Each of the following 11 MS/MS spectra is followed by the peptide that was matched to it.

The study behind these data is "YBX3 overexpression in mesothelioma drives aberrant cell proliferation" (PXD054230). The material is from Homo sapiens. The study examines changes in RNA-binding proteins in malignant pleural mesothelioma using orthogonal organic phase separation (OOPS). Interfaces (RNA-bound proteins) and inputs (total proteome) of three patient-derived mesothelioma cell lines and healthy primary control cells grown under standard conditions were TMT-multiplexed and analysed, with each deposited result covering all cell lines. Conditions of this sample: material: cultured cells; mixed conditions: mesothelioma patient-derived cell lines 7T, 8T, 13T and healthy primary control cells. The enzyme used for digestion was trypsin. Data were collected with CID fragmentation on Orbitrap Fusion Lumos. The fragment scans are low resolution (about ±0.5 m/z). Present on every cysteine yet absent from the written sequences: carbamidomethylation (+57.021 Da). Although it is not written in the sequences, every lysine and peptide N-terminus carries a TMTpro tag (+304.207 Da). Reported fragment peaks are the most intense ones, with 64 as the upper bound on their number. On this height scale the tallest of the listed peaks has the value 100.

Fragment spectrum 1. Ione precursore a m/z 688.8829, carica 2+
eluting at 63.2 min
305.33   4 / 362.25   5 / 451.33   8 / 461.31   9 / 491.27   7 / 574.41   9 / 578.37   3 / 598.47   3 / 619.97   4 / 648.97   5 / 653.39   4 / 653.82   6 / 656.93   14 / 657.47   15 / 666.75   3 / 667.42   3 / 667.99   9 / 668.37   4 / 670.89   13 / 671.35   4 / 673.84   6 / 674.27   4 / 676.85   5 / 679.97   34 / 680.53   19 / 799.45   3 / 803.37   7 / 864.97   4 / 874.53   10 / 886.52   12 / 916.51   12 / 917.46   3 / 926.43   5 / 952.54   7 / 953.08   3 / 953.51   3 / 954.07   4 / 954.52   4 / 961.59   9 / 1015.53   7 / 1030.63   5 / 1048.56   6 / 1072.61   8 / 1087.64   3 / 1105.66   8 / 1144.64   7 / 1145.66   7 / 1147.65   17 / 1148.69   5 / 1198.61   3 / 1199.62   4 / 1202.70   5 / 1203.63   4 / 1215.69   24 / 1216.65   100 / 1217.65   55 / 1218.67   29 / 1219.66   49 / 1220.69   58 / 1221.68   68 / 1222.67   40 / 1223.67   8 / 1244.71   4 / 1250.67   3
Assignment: GVLNWSSGPR
Reliability: confident, 99%
Calculated mass: 1375.7533 Da
Backbone bonds with an ion: 8 of 9
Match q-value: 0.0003
Protein: Elongator complex protein 2 (ELP2, Q6IA86)
Species: Homo sapiens
Peak annotations:
679.97	precursor-H2O++
916.51	y8+
874.53	b5+
961.59	b6+
461.31	b2+
574.41	b3+
1105.66	b8+
1015.53	y9+
803.37	y7+
1048.56	b7+
1030.63	b7-H2O+
1202.70	b9+
362.25	b1+
1203.63	b9+ iso1
1087.64	b8-H2O+
917.46	y8+ iso1

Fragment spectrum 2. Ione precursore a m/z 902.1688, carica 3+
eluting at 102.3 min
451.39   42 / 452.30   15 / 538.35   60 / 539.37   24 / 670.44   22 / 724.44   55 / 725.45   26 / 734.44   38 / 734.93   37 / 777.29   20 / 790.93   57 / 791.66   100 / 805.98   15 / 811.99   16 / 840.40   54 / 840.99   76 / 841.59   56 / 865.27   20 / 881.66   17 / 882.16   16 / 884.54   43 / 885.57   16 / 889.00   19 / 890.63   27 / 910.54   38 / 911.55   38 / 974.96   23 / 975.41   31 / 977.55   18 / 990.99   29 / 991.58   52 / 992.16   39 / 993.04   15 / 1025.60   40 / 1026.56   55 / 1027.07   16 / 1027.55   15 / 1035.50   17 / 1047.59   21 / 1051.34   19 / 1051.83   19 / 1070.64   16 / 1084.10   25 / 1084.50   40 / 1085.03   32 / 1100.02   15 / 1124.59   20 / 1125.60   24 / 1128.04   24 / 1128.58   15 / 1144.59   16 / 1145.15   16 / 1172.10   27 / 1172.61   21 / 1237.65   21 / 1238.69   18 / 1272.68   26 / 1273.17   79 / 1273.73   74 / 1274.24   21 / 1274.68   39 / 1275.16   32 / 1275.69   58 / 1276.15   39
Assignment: LTEKEEEIVDWWSK
Reliability: confident, 99%
Calculated mass: 2703.4941 Da
Backbone bonds with an ion: 8 of 13
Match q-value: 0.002
Protein: Myoferlin (MYOF, Q9NZM1)
Species: Homo sapiens
Peak annotations:
840.99	b9++
538.35	y2+
790.93	b8++
724.44	y3+
451.39	y1+
1025.60	y5+
910.54	y4+
734.44	b7++
990.99	b11++
725.45	y3+ iso1
1084.10	b12++
539.37	y2+ iso1
1237.65	y7+
1124.59	y6+
889.00	b10-H2O++
1238.69	y7+ iso1
1144.59	y13++
452.30	y1+ iso1

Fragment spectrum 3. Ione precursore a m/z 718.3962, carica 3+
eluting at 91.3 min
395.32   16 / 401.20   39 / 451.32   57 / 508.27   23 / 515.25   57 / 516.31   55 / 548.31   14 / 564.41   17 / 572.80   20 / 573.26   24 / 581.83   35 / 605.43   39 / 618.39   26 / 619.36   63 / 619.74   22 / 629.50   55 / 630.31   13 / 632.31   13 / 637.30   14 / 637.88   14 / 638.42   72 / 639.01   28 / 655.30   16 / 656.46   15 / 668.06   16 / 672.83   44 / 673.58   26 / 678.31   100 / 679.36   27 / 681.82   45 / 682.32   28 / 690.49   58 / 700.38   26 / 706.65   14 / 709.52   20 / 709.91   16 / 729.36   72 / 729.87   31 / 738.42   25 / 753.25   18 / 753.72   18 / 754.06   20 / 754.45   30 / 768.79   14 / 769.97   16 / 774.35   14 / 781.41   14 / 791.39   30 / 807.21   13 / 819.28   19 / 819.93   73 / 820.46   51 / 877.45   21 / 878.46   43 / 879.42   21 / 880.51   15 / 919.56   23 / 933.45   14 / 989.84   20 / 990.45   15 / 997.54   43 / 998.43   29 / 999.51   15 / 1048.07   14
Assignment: ITISSLQDLSIYNPER
Reliability: fairly confident, 90%
Calculated mass: 2152.1700 Da
Backbone bonds with an ion: 7 of 15
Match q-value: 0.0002
Protein: Insulin-like growth factor 2 mRNA-binding protein 2 (IGF2BP2, Q9Y6M1)
Species: Homo sapiens
Peak annotations:
678.31	y5+
819.93	b12++
638.42	b9++
515.25	y4+
629.50	b9-H2O++
681.82	b10++
878.46	y7+
401.20	y3+
581.83	b8++
791.39	y6+
679.36	y5+ iso1
738.42	b11++
919.56	b6+
877.45	b13++
879.42	y7+ iso1
774.35	y6-NH3+

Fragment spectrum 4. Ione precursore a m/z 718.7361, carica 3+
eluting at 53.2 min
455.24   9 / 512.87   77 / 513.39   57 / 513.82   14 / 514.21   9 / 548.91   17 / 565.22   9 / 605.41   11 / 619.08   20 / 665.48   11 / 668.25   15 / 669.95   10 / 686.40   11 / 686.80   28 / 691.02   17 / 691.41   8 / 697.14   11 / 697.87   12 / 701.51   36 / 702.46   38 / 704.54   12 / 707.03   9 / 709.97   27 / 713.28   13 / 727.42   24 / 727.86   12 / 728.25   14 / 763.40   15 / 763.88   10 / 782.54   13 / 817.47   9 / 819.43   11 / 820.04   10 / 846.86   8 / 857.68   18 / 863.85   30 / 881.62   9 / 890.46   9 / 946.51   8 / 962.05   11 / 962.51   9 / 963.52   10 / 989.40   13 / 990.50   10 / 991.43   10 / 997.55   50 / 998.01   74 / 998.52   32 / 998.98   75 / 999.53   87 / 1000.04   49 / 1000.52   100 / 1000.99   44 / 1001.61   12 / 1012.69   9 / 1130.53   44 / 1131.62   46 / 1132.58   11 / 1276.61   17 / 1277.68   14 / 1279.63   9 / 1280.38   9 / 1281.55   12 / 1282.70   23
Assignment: AKTDAGGEDAILQTR
Reliability: fairly confident, 90%
Calculated mass: 2153.1937 Da
Backbone bonds with an ion: 7 of 14
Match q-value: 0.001
Protein: Ubiquitin-like-conjugating enzyme ATG3 (ATG3, Q9NT62)
Species: Homo sapiens
Peak annotations:
512.87	b4++
1130.53	y11+
701.51	y6+
727.42	b9++
763.40	b10++
819.43	b11++
605.41	b7++
669.95	b8++
890.46	y14++

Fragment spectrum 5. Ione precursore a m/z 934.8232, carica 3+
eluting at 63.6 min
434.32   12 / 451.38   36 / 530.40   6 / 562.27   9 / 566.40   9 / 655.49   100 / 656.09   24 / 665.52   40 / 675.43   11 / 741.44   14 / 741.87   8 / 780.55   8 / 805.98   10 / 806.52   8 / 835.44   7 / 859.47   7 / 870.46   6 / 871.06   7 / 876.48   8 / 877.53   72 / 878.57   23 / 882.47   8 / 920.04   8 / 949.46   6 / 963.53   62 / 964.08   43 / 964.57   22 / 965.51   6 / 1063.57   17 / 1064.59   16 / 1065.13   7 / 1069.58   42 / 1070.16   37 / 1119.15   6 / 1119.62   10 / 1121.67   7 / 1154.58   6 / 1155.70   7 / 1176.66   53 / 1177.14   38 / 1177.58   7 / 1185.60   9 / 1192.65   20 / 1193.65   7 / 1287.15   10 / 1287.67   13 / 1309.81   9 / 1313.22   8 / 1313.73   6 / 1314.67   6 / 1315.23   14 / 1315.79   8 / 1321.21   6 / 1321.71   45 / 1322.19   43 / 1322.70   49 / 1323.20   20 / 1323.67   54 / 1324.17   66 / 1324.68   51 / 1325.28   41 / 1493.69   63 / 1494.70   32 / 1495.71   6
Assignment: EQICEVEEGDKPDVDK
Reliability: confident, 99%
Calculated mass: 2801.4575 Da
Backbone bonds with an ion: 14 of 15
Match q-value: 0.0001
Protein: Retinaldehyde dehydrogenase 3 (ALDH1A3, P47895)
Species: Homo sapiens
Peak annotations:
655.49	y6++
877.53	y5+
1493.69	b10+
963.53	b11++
1176.66	b15++
1321.71	b8+
1069.58	b13++
665.52	y3+
451.38	y1+
1494.70	b10+ iso1
878.57	y5+ iso1
1192.65	b7+
1063.57	b6+
741.44	y8++
434.32	b1+
675.43	b3+
805.98	y9++
562.27	b2+
1309.81	y6+
1185.60	y15++
566.40	y2+
920.04	y11++
780.55	y4+
835.44	b4+
1193.65	b7+ iso1
859.47	y5-H2O+
870.46	y10++
1119.15	b14++

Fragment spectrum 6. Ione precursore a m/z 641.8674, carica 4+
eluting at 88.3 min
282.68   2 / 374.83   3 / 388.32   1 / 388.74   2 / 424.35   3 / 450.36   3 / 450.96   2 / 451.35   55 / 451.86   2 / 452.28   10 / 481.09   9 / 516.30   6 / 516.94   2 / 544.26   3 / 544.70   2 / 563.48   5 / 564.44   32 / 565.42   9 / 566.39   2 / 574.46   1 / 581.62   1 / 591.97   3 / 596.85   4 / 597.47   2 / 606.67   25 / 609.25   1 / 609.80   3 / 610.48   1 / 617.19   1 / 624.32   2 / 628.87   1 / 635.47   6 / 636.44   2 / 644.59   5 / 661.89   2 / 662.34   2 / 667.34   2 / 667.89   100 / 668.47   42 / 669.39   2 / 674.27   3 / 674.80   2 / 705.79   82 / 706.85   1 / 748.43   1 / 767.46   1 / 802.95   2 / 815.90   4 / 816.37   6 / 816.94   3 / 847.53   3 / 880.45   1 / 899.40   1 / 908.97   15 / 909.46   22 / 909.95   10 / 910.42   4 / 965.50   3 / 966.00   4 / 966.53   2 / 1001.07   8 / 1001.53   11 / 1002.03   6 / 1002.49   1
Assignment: ASLEAAIADAEQRGELAIK
Reliability: confident, 99%
Calculated mass: 2563.4467 Da
Backbone bonds with an ion: 7 of 18
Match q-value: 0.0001
Protein: Keratin, type II cytoskeletal 8 (KRT8, P05787)
Species: Homo sapiens
Peak annotations:
451.35	y1+
564.44	y2+
909.46	b15++
1001.53	b17++
565.42	y2+ iso1
481.09	b7++
635.47	y3+
815.90	b13++
847.53	b6+
374.83	y4++
965.50	b16++
636.44	y3+ iso1

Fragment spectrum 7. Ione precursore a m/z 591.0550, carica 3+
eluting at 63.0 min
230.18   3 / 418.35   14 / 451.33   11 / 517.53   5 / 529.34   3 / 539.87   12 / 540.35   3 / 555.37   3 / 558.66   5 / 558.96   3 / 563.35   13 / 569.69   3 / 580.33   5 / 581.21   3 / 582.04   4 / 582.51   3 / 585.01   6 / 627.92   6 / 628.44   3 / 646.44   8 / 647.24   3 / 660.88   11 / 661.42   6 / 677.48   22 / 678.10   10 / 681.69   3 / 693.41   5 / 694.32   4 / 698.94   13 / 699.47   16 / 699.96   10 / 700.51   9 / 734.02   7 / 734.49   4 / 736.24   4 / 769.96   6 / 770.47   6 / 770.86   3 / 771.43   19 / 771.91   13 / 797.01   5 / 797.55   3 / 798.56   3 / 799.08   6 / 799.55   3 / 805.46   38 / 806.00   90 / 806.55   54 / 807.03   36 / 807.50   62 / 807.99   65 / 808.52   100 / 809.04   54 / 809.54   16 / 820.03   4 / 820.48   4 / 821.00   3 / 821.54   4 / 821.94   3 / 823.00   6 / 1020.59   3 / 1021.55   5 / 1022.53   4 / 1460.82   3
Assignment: IVEKLEK
Reliability: fairly confident, 90%
Calculated mass: 1770.1437 Da
Backbone bonds with an ion: 6 of 6
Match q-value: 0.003
Peak annotations:
677.48	y6++
418.35	b1+
563.35	y4++ or y2-NH3+
539.87	b4++
660.88	b6++
451.33	y1+
646.44	b3+
627.92	y5++
580.33	y2+
517.53	b2+
693.41	y3+
647.24	b3+ iso1

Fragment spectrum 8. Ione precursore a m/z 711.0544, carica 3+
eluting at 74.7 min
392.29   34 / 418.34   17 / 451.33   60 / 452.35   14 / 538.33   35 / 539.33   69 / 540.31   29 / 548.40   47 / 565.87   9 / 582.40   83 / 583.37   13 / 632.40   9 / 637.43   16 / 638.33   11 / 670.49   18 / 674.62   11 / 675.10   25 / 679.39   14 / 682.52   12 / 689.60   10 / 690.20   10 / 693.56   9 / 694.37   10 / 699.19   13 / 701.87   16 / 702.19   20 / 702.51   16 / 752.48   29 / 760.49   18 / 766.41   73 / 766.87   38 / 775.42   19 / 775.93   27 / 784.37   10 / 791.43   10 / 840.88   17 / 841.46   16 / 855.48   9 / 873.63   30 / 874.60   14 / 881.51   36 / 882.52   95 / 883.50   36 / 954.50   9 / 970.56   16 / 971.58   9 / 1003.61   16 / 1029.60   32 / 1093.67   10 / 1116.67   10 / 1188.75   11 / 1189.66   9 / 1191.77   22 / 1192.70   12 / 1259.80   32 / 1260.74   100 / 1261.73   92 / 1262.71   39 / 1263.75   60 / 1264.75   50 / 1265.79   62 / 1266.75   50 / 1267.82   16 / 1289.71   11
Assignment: VTGTQPITCTWMK
Reliability: fairly confident, 90%
Calculated mass: 2130.1463 Da
Backbone bonds with an ion: 6 of 12
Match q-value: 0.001
Protein: Myosin light chain kinase, smooth muscle (MYLK, Q15746)
Species: Homo sapiens
Peak annotations:
582.40	y2+
766.41	b11-H2O++
451.33	y1+
1029.60	y5+
775.42	b11++
840.88	b12++
452.35	y1+ iso1
583.37	y2+ iso1
682.52	b10++
791.43	b5+
565.87	y6++

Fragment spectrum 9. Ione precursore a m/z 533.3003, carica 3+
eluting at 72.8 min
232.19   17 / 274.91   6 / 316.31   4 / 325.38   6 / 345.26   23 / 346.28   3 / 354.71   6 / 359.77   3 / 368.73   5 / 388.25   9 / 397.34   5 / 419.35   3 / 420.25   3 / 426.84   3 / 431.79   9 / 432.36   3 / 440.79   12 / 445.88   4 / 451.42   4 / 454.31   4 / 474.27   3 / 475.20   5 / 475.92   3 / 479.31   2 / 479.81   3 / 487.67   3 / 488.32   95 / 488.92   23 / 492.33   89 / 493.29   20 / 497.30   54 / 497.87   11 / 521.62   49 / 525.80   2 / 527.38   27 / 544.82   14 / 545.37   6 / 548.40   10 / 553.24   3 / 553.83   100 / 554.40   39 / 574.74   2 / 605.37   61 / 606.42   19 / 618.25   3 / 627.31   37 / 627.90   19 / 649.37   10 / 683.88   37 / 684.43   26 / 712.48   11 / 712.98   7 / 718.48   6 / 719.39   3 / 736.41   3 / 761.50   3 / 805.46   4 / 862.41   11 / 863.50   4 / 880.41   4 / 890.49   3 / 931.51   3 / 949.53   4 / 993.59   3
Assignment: DTQSGSLLFIGR
Reliability: confident, 99%
Calculated mass: 1596.8796 Da
Backbone bonds with an ion: 9 of 11
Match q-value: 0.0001
Protein: Serpin H1 (SERPINH1, P50454)
Species: Homo sapiens
Peak annotations:
553.83	b8++
488.32	b7-H2O++
492.33	y4+
605.37	y5+
497.30	b7++
627.31	b9++
683.88	b10++
527.38	precursor-H2O+++
345.26	y3+
606.42	y5+ iso1
232.19	y2+
544.82	b8-H2O++
440.79	b6++
862.41	b6-H2O+ or y8+
712.48	b11++
649.37	b3+
431.79	y8++ or b6-H2O++
718.48	y6+
880.41	b6+
805.46	y7+
949.53	y9+
359.77	y6++
474.27	y4-H2O+
993.59	b7+
736.41	b4+

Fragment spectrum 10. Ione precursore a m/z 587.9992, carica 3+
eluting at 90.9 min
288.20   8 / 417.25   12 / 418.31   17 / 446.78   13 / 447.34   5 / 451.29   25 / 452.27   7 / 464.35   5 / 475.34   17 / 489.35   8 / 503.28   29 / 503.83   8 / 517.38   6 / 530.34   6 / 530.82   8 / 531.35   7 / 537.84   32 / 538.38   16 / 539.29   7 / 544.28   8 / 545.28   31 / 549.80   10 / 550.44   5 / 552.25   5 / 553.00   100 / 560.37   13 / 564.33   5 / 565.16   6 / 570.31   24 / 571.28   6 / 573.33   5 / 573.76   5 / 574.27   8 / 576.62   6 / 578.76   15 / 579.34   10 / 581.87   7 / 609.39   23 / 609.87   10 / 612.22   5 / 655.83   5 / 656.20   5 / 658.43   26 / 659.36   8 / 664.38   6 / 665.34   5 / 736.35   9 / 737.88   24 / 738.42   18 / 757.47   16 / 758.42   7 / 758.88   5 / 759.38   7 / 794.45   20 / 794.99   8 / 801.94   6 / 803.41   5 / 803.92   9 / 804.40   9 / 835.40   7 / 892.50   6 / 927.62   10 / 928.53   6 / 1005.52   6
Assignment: MDQGVGLVLQELR
Reliability: fairly confident, 90%
Calculated mass: 1760.9779 Da
Backbone bonds with an ion: 9 of 12
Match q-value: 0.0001
Protein: N-sulphoglucosamine sulphohydrolase (SGSH, P51688)
Species: Homo sapiens
Peak annotations:
553.00	b8++
545.28	y4+
503.28	b7++
658.43	y5+
737.88	b11++
609.39	b9++
794.45	b12++
757.47	y6+
446.78	b6++
417.25	y3+
927.62	y8+
736.35	b4+
659.36	y5+ iso1
288.20	y2+
758.42	y6+ iso1
835.40	b5+
928.53	y8+ iso1
892.50	b6+
1005.52	b7+
464.35	y8++

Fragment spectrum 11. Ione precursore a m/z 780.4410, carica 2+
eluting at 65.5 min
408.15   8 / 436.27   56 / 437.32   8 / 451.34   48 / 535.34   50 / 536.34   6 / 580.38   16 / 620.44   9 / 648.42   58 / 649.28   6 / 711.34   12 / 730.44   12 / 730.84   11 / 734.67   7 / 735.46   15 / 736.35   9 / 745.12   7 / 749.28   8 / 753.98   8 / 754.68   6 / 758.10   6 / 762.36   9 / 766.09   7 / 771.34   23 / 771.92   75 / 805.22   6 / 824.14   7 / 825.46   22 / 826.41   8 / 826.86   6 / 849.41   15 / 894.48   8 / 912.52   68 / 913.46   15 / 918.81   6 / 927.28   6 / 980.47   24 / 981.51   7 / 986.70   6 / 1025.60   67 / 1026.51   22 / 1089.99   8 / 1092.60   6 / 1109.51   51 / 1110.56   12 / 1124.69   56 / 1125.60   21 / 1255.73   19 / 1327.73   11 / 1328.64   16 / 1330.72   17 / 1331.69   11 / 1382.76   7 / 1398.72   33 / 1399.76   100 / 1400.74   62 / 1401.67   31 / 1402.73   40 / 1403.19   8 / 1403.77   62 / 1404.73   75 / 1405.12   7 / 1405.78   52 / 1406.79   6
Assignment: MVLSNMEK
Reliability: confident, 99%
Calculated mass: 1558.8708 Da
Backbone bonds with an ion: 7 of 7
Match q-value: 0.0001
Protein: Inositol monophosphatase 1 (IMPA1, P29218)
Species: Homo sapiens
Peak annotations:
771.92	precursor-H2O++
912.52	y5+
1025.60	y6+
648.42	b3+
1124.69	y7+
436.27	b1+
1109.51	b7+
535.34	b2+
451.34	y1+
980.47	b6+
1026.51	y6+ iso1
825.46	y4+
1125.60	y7+ iso1
580.38	y2+
735.46	b4+
849.41	b5+
913.46	y5+ iso1
711.34	y3+
1110.56	b7+ iso1
736.35	b4+ iso1
620.44	a3+
408.15	a1+
826.41	y4+ iso1
894.48	y5-H2O+
437.32	b1+ iso1
981.51	b6+ iso1
649.28	b3+ iso1
536.34	b2+ iso1
1092.60	b7-NH3+